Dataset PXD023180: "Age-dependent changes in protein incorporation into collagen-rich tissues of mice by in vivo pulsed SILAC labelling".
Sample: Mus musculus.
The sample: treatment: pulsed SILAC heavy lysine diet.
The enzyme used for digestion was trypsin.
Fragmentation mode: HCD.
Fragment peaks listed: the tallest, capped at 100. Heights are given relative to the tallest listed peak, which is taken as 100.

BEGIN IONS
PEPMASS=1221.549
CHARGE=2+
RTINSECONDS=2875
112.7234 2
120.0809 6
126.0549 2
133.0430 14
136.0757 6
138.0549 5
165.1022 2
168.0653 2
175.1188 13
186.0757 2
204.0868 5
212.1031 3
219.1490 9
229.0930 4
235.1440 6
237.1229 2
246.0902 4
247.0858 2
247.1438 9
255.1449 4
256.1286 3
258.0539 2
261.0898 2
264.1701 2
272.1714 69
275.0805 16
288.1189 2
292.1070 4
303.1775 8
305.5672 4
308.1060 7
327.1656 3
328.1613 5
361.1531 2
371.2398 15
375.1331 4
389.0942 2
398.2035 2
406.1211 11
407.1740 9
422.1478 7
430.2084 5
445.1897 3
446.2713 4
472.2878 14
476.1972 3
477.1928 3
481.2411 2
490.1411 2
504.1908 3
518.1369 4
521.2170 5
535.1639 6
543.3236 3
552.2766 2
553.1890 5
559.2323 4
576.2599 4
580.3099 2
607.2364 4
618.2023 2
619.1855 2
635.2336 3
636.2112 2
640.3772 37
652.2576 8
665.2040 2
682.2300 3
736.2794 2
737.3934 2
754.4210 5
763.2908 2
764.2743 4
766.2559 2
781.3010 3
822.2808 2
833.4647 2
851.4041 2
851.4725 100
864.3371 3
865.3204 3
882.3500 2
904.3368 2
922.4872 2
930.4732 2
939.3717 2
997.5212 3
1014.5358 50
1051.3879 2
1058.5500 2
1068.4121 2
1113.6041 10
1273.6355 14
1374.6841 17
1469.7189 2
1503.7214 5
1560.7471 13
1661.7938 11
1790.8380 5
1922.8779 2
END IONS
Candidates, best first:
- VFC(cam)NMETGETC(cam)VYPNPATVPR [0.99]
Matched intensity: 81% | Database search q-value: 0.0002 | Organism: Mus musculus | Neutral mass: 2441.083 Da | Stretches of unproven order: V1-F2
Peaks accounted for:
ion	m/z
y1	175.1188
y2	272.1714
y3	371.2398
y4	472.2878
y5	543.3236
y6	640.3772
y7	754.4210
y8	851.4725
y9	1014.5358
y10	1113.6041
y11	1273.6355
y12	1374.6841
y13	1503.7214
y14	1560.7471
y15	1661.7938
y16	1790.8380
b2	247.1438
b3	407.1740
b4	521.2170
b5	652.2576
b6	781.3010
b7	882.3500
b8	939.3717
b9	1068.4121
y2-17	255.1449
y7-17	737.3934
y8-18	833.4647
b4-17	504.1908
b5-17	635.2336
b6-18	763.2908
b6-17	764.2743
b7-18	864.3371
b7-17	865.3204
b9-17	1051.3879
a2	219.1490
int(PN)	212.1031
int(NM)	246.0902
int(C(cam)N-28)	247.0858
int(ME)	261.0898
int(C(cam)N)	275.0805
int(ETG)	288.1189
int(FC(cam))	308.1060
int(TC(cam)V)	361.1531
int(NME)	375.1331
int(C(cam)NM)	406.1211
int(FC(cam)N)	422.1478
int(PNPAT)	481.2411
int(C(cam)NME)	535.1639
int(FC(cam)NM)	553.1890
int(PNPATV)	580.3099
F immonium	120.0809
C(cam) immonium	133.0430
Y immonium	136.0757